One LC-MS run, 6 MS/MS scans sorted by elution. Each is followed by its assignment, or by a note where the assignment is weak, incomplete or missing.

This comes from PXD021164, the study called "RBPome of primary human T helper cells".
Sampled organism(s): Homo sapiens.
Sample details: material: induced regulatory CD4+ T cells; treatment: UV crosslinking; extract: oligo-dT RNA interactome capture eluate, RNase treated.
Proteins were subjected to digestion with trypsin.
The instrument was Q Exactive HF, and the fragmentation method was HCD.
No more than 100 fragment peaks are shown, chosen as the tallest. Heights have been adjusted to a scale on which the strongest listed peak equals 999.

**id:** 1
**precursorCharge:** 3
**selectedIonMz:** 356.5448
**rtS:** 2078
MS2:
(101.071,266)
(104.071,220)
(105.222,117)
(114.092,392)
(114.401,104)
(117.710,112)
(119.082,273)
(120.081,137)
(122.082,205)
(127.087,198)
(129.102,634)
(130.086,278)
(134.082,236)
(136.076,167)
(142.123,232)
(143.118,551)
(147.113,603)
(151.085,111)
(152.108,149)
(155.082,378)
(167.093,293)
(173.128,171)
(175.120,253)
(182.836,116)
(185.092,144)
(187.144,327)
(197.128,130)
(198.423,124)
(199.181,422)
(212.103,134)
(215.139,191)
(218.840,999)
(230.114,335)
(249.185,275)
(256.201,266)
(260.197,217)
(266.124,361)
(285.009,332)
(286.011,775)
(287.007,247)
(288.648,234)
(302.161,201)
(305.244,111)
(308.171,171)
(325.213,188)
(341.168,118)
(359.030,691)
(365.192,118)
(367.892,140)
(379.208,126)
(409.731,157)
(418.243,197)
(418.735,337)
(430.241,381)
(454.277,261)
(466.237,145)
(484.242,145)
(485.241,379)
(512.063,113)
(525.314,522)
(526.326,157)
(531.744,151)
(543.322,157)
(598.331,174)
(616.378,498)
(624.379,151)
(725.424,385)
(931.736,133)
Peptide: LTQTVAH(cam)LK (0.90)
Formula: C47H82N14O14; Explained intensity: 28%; Bonds covered: 7 of 8; Source protein: Ubiquitin-like protein ISG15 (ISG15, P05161); Neutral mass: 1066.613 Da
Peak identities:
immonium Q 101.071
y1-H2O 129.102
y1-NH3 130.086
y1 147.113
a2 187.144
b2-H2O 197.128
b2 215.139
y2 260.197
internal-VAH(cam) 365.192
internal-AH(cam)L 379.208
y7-H2O++ 418.243
y7-NH3++ 418.735
y3 454.277
internal-TVAH(cam) 466.237
y4 525.314
b5 543.322
y5 624.379
y6 725.424

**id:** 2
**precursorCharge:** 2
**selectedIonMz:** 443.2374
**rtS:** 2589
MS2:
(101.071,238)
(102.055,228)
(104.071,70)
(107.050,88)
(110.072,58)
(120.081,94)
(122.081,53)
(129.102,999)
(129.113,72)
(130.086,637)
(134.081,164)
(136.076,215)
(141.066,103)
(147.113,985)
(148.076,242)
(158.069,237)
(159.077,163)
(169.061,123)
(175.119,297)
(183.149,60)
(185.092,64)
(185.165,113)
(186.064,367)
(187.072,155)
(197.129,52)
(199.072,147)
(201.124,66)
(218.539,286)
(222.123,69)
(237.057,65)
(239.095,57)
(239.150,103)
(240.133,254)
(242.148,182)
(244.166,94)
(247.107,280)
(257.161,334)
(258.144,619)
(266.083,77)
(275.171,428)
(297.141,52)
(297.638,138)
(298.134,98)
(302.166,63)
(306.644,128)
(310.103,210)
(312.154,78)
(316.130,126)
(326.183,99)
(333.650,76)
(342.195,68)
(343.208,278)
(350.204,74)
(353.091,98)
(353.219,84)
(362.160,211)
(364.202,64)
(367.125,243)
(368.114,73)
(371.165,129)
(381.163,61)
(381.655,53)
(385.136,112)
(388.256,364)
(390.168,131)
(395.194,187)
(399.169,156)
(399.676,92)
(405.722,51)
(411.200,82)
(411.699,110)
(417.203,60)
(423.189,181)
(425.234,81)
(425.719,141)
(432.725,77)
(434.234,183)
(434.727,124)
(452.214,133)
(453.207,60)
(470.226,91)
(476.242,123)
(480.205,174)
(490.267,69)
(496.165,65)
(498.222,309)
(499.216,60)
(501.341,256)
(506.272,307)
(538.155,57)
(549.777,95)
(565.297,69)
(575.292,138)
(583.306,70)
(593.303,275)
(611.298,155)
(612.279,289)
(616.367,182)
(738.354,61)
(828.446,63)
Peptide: GET(-h2o)DLIQK (0.75); alternatively GE(-h2o)TDLIQK (0.10)
Source protein: Leucine-rich PPR motif-containing protein, mitochondrial (LRPPRC, P42704); Neutral mass: 884.460 Da
Peak identities (top candidate):
immonium Q 101.071
immonium E 102.055
y1-H2O 129.102
y1-NH3 130.086
y1 147.113
a2 159.077
b2-H2O 169.061
b2 187.072
y2-H2O 257.161
y2-NH3 258.144
y2 275.171
internal-T(-h2o)DL 312.154
y6++ 350.204
b4-H2O 367.125
b4 385.136
y3 388.256
y7-H2O++ 405.722
p-H2O++ 434.234
p-NH3++ 434.727
a5 470.226
b5-H2O 480.205
b5 498.222
y4 501.341
a6 583.306
b6 611.298
y5 616.367
y7 828.446

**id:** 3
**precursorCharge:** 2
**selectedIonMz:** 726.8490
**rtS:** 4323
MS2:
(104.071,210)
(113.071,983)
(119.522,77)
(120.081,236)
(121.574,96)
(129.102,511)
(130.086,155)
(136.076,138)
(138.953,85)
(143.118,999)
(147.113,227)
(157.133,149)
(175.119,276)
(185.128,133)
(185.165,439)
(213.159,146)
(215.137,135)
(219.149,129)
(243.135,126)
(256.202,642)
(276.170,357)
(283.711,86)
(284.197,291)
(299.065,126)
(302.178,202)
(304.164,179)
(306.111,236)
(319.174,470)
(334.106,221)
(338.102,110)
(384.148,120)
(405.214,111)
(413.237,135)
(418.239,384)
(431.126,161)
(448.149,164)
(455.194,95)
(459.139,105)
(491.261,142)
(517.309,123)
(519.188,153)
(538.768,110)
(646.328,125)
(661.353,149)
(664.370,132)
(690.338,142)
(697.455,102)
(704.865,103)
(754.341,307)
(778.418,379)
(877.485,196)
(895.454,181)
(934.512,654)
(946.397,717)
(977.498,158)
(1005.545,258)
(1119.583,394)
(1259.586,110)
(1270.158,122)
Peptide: M(ox)E(cam)NAGVNFVVSGR (0.45); alternatively (cam)-M(ox)ENAGVNFVVSGR (0.25)
Neutral mass: 1451.683 Da
Peak identities (top candidate):
immonium F 120.081
y1 175.119
a2 306.111
y3 319.174
b2 334.106
b3-CH4SO 384.148
y4 418.239
b3-NH3 431.126
b3 448.149
y5 517.309
b4 519.188
y6 664.370
y7 778.418
y8 877.485
y9 934.512
y10 1005.545
y11 1119.583

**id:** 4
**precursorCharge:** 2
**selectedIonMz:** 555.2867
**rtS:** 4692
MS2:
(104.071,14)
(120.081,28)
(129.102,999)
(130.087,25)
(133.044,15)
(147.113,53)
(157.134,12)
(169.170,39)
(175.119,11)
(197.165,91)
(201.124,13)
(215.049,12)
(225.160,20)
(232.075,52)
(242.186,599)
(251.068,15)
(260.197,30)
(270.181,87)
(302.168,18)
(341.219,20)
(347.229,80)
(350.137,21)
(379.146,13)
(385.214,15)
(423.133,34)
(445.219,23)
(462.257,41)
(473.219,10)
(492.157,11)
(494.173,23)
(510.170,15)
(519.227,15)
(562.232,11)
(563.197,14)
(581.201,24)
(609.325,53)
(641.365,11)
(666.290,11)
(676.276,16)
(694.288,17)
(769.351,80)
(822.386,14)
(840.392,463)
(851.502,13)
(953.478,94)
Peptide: (cam)-VIAC(cam)FDSLK (0.85)
Formula: C49H80N12O15S; Explained intensity: 87%; Bonds covered: 8 of 8; Neutral mass: 1108.559 Da
Peak identities:
immonium F 120.081
a1 129.102
y1-NH3 130.087
immonium C(cam) 133.044
y1 147.113
internal-SL 201.124
internal-AC(cam) 232.075
a2 242.186
y2 260.197
b2 270.181
b3 341.219
y3 347.229
internal-FDS 350.137
internal-AC(cam)F 379.146
internal-C(cam)FD 423.133
y4 462.257
internal-AC(cam)FD 494.173
y5 609.325
y6 769.351
y7-H2O 822.386
y7 840.392
y8 953.478

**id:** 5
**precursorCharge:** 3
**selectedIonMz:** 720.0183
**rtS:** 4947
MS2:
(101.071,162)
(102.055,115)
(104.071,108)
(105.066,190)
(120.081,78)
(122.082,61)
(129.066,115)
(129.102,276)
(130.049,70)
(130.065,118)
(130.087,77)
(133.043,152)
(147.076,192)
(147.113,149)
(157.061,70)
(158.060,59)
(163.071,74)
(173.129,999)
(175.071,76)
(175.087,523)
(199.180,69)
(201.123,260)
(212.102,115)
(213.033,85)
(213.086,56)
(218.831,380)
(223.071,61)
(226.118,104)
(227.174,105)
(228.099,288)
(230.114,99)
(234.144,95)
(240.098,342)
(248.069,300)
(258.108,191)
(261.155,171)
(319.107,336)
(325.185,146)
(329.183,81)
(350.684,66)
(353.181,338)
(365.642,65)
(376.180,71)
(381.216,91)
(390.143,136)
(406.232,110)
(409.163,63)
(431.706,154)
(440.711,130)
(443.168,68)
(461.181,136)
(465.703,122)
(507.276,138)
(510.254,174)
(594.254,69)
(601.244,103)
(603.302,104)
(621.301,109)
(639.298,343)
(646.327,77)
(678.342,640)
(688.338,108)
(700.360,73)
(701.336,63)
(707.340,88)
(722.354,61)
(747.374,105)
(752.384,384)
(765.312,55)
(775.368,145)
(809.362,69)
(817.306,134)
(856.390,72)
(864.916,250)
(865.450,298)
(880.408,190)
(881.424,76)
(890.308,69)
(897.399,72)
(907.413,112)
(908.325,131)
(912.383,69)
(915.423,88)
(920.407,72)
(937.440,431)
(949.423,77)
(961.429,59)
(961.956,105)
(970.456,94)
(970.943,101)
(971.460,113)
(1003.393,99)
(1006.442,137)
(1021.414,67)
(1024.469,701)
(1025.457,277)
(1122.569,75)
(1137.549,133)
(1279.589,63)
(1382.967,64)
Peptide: SIQTPQSHGTLTAELW(diox)DNK (0.90)
Formula: C92H144N26O34; Explained intensity: 23%; Bonds covered: 9 of 18; Source protein: Protein PRRC2C (PRRC2C, Q9Y520); Neutral mass: 2157.033 Da
Peak identities:
immonium Q 101.071
immonium E 102.055
y1-H2O 129.102
y1-NH3 130.087
y1 147.113
a2 173.129
b2 201.123
y2 261.155
b3 329.183
y3 376.180
b8-NH3++ 431.706
b5-NH3 510.254
y4 594.254
y5 707.340
y15-NH3++ 856.390
y15++ 864.916
y7 907.413
y16++ 915.423
y17-H2O++ 970.456
y17-NH3++ 970.943

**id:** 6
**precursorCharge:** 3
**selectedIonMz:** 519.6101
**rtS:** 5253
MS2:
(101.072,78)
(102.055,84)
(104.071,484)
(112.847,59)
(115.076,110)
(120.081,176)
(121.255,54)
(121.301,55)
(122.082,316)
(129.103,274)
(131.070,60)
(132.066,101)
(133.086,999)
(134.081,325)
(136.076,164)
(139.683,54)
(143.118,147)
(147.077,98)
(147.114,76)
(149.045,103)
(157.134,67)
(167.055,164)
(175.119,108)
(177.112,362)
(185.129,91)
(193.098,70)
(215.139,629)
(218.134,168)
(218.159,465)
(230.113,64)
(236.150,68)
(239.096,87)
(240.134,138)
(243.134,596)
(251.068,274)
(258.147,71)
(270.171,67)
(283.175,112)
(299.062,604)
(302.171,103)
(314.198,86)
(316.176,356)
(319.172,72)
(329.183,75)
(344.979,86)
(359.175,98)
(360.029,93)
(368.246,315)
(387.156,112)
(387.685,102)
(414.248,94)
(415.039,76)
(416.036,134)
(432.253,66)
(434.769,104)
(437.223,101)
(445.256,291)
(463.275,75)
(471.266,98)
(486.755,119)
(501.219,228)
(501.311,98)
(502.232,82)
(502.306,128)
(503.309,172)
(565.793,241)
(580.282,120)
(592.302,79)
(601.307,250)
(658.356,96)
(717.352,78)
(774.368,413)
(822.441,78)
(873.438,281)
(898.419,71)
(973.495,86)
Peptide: LEIAGTVVGHW(kyn)AGSR (0.85)
Formula: C68H109N21O21; Explained intensity: 28%; Bonds covered: 10 of 14; Source protein: Constitutive coactivator of PPAR-gamma-like protein 1 (FAM120A, Q9NZB2); Neutral mass: 1555.808 Da
Peak identities:
immonium E 102.055
y1 175.119
a2 215.139
internal-AGT 230.113
internal-GTV-H2O 240.134
b2 243.134
internal-GTV 258.147
y3 319.172
internal-AGTV 329.183
y6++ 359.175
y7++ 387.685
y8++ 437.223
y9++ 486.755
y11++ 565.793
y5 580.282
y12-H2O++ 592.302
y12++ 601.307
y6 717.352
y7 774.368
y8 873.438